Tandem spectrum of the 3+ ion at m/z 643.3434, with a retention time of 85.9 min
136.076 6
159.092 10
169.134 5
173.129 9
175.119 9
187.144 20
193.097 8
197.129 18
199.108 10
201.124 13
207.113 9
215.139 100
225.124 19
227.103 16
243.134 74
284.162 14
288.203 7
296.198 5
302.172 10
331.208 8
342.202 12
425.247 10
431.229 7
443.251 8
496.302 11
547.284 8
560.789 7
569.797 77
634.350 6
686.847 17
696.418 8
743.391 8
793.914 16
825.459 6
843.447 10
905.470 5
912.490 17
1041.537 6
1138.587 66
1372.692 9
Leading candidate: [Acetyl]-SLVTLSFPESETVAHLR
How sure: 0.85
Theoretical neutral mass: 1927.0051 Da
Matched intensity: 82%
Bond coverage: 12 of 16
Order taken from the database: S1-L2, S6-F7, T12-V13, A14-H15
Peak assignments: a2 215.139 | y10^2 569.797 | b2 243.134 | y10 1138.587 | b2-H2O 225.124 | y12^2 686.847 | y8 912.490 | int. PE 227.103 | y14^2 793.914 | int. TLS-H2O 284.162 | int. VT 201.124 | b3 342.202 | y4 496.302 | y15^2 843.447 | int. PE-CO 199.108 | int. TLS 302.172 | y12 1372.692 | int. VT-CO 173.129 | y1 175.119 | y6 696.418 | b4 443.251 | y13^2 743.391 | y2 288.203 | y10-H2O^2 560.789 | y9 1041.537 | y7 825.459

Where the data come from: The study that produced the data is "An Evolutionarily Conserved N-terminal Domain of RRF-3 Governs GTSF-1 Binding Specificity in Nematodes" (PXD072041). Species listed for the study: Caenorhabditis briggsae and Pristionchus pacificus. Recorded for this sample: material: whole animals (gravid adults); genotype: wild type; treatment: IgG control (rabbit IgG); time: adult; extract: immunoprecipitation. Protease used: trypsin. MS/MS on Q Exactive Plus, fragmentation by HCD.